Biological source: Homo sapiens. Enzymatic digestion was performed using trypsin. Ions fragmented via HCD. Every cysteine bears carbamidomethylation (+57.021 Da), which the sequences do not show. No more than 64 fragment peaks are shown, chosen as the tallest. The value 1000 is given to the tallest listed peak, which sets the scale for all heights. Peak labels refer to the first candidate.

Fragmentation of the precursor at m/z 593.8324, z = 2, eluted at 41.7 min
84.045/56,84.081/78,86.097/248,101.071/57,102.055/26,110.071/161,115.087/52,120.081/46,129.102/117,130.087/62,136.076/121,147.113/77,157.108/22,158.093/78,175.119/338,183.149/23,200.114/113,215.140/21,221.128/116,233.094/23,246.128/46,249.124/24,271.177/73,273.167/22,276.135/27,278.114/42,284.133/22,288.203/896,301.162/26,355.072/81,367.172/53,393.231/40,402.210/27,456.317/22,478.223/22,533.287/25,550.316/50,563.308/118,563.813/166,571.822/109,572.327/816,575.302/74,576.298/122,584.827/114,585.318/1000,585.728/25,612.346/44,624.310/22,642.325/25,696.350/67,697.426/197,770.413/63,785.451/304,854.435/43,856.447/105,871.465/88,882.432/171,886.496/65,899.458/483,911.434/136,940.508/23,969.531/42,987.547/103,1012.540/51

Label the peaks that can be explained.
y1	175.119
y2	288.203
y7	785.451
y7++	393.231
y8	886.496
y9	987.547
b1	200.114
b2	301.162
b3	402.210
b5	612.346
b7	770.413
b8	899.458
b9	1012.540
y1-H2O	157.108
y1-NH3	158.093
y2-NH3	271.177
y9-H2O	969.531
b2-NH3	284.133
b8-NH3	882.432
a2	273.167
a8	871.465
p-H2O++	584.827
p-NH3++	585.318
E-H2O immonium	84.045
L/I immonium	86.097
E immonium	102.055

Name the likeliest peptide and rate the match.
[Carbamyl]-RTTPLSAEIR
Reliability: high

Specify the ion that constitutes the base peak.
It is p-NH3++ at m/z 585.318: the whole peptide after loss of ammonia.

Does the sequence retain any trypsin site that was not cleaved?
1 missed: after R1.

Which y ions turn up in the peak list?
y1, y2, y7, y8 and y9.